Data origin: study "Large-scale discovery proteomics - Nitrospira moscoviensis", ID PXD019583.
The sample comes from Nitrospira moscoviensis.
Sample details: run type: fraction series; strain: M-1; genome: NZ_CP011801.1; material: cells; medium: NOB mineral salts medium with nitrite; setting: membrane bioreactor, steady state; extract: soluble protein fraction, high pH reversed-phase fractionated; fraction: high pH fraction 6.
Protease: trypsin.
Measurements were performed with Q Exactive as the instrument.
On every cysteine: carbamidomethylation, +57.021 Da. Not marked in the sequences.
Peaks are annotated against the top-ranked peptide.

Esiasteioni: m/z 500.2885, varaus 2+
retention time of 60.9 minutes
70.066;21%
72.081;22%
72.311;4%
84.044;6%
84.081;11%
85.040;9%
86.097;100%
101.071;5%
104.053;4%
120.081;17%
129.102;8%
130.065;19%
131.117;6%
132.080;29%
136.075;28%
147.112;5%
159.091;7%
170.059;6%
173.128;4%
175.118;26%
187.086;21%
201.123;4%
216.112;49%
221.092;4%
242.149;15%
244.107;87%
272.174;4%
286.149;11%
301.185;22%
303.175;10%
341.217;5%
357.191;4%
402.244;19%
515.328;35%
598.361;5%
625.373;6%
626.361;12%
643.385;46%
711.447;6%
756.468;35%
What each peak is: 72.081 -> V immonium | 84.044 -> Q-NH3 immonium | 86.097 -> L/I immonium | 101.071 -> Q immonium | 159.091 -> W immonium | 175.118 -> y1 | 216.112 -> a2 | 242.149 -> internal IQ | 244.107 -> b2 | 286.149 -> y2-NH3 | 303.175 -> y2 | 341.217 -> internal QLV | 357.191 -> b3 | 402.244 -> y3 | 515.328 -> y4 | 626.361 -> y5-NH3 | 643.385 -> y5 | 756.468 -> y6
Candidates:
- GWIQLVQR (99%)
PTMs: none
Monoisotopic mass: 998.5661 Da
Intensity explained: 67%
Cleavages seen: 6 of 7
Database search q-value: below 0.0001
From protein: Uncharacterized protein (NITMOv2_0316, A0A0K2G7A8)
Location: 55-62
Precursor neutral mass: 998.562 Da